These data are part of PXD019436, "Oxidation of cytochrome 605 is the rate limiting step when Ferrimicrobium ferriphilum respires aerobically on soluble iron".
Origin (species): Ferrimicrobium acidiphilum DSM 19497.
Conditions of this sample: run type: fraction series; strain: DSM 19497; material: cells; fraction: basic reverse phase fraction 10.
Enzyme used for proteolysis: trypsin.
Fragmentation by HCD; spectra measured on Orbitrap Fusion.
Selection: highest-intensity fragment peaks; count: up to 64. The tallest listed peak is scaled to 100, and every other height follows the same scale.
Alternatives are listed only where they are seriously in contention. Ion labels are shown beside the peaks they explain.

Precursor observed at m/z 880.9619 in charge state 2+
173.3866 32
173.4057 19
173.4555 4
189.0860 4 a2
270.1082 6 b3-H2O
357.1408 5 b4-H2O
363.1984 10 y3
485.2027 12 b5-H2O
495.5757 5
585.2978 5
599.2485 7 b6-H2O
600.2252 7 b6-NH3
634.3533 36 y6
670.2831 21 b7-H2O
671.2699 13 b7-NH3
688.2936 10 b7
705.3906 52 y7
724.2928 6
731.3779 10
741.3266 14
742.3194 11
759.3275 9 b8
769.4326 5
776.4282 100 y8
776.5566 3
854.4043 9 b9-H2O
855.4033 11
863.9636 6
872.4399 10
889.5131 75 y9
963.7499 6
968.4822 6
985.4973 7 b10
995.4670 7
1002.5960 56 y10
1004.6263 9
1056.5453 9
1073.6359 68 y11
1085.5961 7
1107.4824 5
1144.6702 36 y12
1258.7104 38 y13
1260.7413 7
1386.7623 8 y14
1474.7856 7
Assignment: ESASQNAALLAAGTLTSR, 0.99
PTMs: none; Explained intensity: 74%; Species: Ferrimicrobium acidiphilum; Precursor neutral mass: 1759.909 Da